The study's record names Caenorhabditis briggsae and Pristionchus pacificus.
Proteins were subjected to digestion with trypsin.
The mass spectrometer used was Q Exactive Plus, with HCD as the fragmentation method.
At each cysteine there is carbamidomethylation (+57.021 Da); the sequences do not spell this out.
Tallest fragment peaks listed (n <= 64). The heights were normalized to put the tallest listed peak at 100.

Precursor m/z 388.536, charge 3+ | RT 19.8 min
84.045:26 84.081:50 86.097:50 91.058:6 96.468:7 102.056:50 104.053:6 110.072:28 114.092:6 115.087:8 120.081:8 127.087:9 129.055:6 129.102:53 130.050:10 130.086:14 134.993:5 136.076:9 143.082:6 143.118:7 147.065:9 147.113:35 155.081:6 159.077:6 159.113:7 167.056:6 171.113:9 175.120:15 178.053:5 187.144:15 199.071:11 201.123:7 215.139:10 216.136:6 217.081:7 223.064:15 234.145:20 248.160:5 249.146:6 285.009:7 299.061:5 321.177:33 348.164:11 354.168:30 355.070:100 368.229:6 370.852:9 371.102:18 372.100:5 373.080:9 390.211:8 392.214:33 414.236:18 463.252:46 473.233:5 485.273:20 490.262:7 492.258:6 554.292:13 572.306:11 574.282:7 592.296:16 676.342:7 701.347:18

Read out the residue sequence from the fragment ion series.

For precursor m/z 388.536 and charge 3+: neutral mass 1162.586 Da.

y ladder (C-terminus first), start = water + proton (19.018):
y1 147.113: +128.095 = K
y2 234.145: +87.032 = S
y3 321.177: +87.032 = S
y4 392.214: +71.037 = A
y5 463.252: +71.038 = A
y6 592.296: +129.044 = E
What remains between the final y ion and the whole peptide (MH+)? 571.30 = an unassigned stretch

Reading from the N-terminal end, the b series starts at a proton (1.007):
b? 414.236: +413.229 = an unassigned stretch
b? 485.273: +71.037 = A
b? 572.306: +87.033 = S
b? 701.347: +129.041 = E

Together the steps give [413.229 Da]ASEAASSK, with each open stretch written as its mass.

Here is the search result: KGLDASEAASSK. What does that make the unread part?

413.229: KGLD, 413.227 by calculation
Calculated mass 1162.583 Da; observed 1162.586 Da.

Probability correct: 99%
Assigned peaks: y1-H2O+ = 129.102, L/I immonium = 86.097, E immonium = 102.056, K-NH3 immonium = 84.081, y5+ = 463.252, y1+ = 147.113, y4+ = 392.214, y3+ = 321.177, E-H2O immonium = 84.045, b5+ = 485.273, y2+ = 234.145, b4+ = 414.236, b7+ = 701.347, y6+ = 592.296, y1-NH3+ = 130.086, b6-H2O+ = 554.292, b6+ = 572.306, y6-H2O+ = 574.282, y2-H2O+ = 216.136